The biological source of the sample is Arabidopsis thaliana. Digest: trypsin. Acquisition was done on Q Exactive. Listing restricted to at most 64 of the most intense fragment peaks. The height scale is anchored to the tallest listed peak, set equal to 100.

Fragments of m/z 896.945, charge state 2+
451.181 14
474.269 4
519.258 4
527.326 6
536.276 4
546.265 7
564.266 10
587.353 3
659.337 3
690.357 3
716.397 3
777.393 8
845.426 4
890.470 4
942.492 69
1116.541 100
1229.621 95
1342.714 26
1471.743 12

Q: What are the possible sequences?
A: GTYEIIC(pam)PEEIGLER
Confidence: 90%
Close rivals: none found

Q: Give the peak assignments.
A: y4 474.269; y5 587.353; y6 716.397; y8 942.492; y9 1116.541; y10 1229.621; y11 1342.714; y12 1471.743; b4 451.181; b5 564.266; b5-H2O 546.265; b6-H2O 659.337; a5 536.276

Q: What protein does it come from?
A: 2-isopropylmalate synthase 1, chloroplastic (IPMS1, Q9LPR4), residues 404 to 418; number of other genes with the same peptide: 2.

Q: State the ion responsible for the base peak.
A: The ion at m/z 1116.541 is y9, corresponding to the last 9 residues (CPEEIGLER), charge 1+.

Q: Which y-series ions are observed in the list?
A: y4, y5, y6, y8, y9, y10, y11 and y12.

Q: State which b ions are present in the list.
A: b4 and b5.